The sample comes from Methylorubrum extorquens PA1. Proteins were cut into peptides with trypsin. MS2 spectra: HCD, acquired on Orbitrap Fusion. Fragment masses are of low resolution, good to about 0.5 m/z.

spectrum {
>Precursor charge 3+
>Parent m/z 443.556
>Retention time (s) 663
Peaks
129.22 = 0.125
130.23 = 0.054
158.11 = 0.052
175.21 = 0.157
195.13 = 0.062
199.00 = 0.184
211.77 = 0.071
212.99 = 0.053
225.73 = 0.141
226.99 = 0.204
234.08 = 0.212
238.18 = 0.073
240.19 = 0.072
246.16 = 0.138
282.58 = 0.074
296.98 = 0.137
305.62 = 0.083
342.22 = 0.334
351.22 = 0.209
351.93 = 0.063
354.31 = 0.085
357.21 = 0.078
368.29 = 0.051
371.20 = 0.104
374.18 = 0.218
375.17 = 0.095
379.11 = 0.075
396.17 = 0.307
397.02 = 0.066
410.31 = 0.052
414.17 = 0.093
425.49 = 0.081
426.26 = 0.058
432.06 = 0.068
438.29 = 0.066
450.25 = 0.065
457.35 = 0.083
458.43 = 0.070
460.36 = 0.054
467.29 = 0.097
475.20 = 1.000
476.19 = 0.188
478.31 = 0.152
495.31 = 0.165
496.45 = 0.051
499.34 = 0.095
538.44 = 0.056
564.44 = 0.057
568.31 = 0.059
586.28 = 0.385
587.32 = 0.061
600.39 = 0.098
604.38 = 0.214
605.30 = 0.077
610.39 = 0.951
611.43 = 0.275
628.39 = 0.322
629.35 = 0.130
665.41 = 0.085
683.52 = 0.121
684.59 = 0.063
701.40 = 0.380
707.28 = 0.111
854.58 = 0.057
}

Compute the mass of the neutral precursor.
Subtract 1.00728 from the m/z and multiply the result by 3: 1327.646 Da.

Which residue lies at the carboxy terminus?
Arginine, written R.

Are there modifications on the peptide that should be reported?
No reportable modification.

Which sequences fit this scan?
EQRVDPETQAR
How sure: 99%

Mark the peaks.
y4	475.20
y6	701.40
y6-H2O(2+)	342.22
b5	628.39
b3-H2O	396.17
y3	374.18
y5	604.38
y6(2+)	351.22
y4 iso1	476.19
b4-H2O	495.31
y1	175.21
b8(2+)	478.31
y2	246.16
b5 iso1	629.35
y10(2+)	600.39
b3	414.17
b6-H2O(2+)	354.31
y4-H2O	457.35
y3-NH3	357.21
y5 iso1	605.30
y4(2+)	238.18
b2-H2O	240.19
b3-H2O iso1	397.02
b7	854.58
y1-NH3	158.11
b4-H2O iso1	496.45